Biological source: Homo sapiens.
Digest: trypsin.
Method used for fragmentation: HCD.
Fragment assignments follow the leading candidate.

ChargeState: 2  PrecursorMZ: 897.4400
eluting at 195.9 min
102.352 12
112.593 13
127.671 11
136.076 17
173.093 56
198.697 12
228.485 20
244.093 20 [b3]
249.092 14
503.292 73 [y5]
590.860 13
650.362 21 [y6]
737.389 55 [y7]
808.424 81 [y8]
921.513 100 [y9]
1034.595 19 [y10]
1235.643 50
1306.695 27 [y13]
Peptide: GDADQASNILASFGLSAR at M+1, about even, 55%; else GDADQ(deam)ASNILASFGLSAR, less likely, 35%
The extra dalton could be deamidation or an isotope peak.
Source protein: Matrin-3 (MATR3, P43243) | Location: 103-120